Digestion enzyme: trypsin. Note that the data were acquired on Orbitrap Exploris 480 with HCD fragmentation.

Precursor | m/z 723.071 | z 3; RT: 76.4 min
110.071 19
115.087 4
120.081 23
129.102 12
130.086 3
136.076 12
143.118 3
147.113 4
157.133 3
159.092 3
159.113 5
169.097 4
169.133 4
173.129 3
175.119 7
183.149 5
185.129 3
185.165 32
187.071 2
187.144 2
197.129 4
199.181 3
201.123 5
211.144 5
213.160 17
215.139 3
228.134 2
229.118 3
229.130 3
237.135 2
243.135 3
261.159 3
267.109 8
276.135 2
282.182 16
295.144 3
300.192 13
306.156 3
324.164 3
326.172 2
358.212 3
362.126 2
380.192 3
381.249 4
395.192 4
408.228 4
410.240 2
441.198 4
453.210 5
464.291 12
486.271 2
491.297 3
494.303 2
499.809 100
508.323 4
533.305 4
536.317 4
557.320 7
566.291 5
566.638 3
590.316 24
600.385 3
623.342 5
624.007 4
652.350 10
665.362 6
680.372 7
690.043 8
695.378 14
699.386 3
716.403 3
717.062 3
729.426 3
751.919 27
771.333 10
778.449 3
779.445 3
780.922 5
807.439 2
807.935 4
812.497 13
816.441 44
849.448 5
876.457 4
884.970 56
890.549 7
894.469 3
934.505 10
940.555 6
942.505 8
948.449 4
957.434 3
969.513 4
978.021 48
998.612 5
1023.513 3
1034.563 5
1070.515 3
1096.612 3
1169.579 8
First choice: VLSVHEIFEDIREQILRA
How sure: very strong, 99%
PTMs: none
Calculated monoisotopic mass: 2166.1797 Da
Backbone bonds with an ion: 11 of 17
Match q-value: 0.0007
Precursor neutral mass: 2166.191 Da
Explained peaks: [(110.071, "imm. H"), (120.081, "imm. F"), (173.129, "LS-CO internal"), (185.165, "a2+"), (201.123, "LS internal"), (213.160, "b2+"), (215.139, "EI-CO internal"), (229.118, "DI internal"), (229.130, "y2-NH3+"), (237.135, "VH internal"), (243.135, "EI internal"), (261.159, "IF internal"), (267.109, "HE internal"), (282.182, "b3-H2O+"), (300.192, "b3+"), (306.156, "SVH-H2O internal"), (324.164, "SVH internal"), (380.192, "HEI internal"), (381.249, "b4-H2O+"), (453.210, "SVHE internal"), (491.297, "y8-NH3++"), (499.809, "y8++"), (508.323, "a5+"), (536.317, "b5+"), (557.320, "y9++"), (600.385, "y5+"), (623.342, "y15+++"), (652.350, "y16+++"), (665.362, "b6+"), (690.043, "y17+++"), (695.378, "y11++"), (717.062, "precursor-H2O+++"), (729.426, "y6+"), (751.919, "y12++"), (778.449, "b7+"), (807.439, "y13-H2O++"), (807.935, "y13-NH3++"), (816.441, "y13++"), (876.457, "y14-NH3++"), (884.970, "y14++"), (934.505, "y15++"), (969.513, "y16-NH3++"), (978.021, "y16++"), (998.612, "y8+"), (1034.563, "y17++"), (1096.612, "y9-NH3+"), (1169.579, "b10+")]